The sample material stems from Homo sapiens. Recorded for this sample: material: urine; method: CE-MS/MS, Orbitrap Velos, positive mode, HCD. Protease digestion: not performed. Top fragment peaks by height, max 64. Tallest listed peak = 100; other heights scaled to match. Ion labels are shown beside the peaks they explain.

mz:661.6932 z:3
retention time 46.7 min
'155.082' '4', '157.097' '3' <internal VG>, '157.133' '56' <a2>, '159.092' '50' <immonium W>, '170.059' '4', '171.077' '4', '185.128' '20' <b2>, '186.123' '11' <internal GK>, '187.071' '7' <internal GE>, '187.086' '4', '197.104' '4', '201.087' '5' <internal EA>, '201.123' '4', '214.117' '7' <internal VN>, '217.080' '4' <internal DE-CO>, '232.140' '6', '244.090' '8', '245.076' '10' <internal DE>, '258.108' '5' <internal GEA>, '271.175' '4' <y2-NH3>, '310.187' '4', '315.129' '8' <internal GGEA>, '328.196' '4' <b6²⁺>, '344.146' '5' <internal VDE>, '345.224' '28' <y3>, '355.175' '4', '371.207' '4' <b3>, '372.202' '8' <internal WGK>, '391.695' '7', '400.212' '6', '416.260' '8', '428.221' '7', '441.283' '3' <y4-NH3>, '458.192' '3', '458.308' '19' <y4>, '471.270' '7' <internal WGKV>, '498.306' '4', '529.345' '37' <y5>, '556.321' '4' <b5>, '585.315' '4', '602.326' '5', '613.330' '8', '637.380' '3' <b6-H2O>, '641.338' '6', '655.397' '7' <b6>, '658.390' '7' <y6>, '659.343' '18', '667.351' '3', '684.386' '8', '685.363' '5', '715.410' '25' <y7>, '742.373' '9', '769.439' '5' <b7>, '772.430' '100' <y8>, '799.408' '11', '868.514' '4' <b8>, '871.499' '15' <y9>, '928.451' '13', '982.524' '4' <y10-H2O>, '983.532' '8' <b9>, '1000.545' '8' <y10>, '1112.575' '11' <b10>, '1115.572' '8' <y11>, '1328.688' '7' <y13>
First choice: ALWGKVNVDEVGGEALGRL (99%)
Chemical formula: C88H143N25O27; Theoretical neutral mass: 1982.0585 Da; Share of listed intensity explained: 75%; Bonds covered: 14 of 18; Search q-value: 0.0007; From protein: Hemoglobin subunit beta (HBB, P68871); Organism: Homo sapiens; Neutral mass: 1982.058 Da; Stretches of unproven order: A1-L2, G4-K5, G17-L19